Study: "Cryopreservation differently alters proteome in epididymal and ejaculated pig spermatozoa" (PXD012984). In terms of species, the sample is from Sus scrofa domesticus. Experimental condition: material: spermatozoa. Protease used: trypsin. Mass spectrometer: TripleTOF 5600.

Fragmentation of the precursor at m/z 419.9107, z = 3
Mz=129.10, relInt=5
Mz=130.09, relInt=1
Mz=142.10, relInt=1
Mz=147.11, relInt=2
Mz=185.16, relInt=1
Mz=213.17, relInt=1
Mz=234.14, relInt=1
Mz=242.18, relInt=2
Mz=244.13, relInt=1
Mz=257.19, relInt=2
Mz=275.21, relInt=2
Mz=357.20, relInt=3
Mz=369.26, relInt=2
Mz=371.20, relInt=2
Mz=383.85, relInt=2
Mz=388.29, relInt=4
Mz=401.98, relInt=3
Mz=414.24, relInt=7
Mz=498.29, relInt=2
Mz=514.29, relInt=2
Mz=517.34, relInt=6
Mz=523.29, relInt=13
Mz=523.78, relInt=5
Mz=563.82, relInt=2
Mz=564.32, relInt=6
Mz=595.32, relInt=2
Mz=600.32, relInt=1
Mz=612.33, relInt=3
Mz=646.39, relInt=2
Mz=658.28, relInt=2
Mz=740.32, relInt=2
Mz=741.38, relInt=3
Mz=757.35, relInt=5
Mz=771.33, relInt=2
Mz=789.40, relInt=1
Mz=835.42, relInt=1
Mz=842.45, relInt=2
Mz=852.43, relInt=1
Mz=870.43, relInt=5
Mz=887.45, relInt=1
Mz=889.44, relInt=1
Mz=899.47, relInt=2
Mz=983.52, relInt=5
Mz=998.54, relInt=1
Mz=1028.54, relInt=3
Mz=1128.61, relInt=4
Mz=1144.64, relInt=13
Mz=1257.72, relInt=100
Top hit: LVRENEELKK (prob. 99%)
Mods: none
Chemical formula: C54H96N16O18
Precursor mass error: +1.1 ppm
Explained intensity: 77%
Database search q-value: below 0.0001
Precursor neutral mass: 1256.710 Da
Peak identities:
130.09,y1-NH3
147.11,y1
185.16,a2
257.19,y2-H2O
275.21,y2
369.26,b3
371.20,b6(2+)
388.29,y3
414.24,precursor-NH3(3+)
498.29,b4
517.34,y4
523.29,y8(2+)
563.82,y9-H2O(2+)
595.32,b5-NH3
612.33,b5
646.39,y5
741.38,b6
852.43,b7-H2O
870.43,b7
983.52,b8
1028.54,y8-NH3
1144.64,y9
1257.72,precursor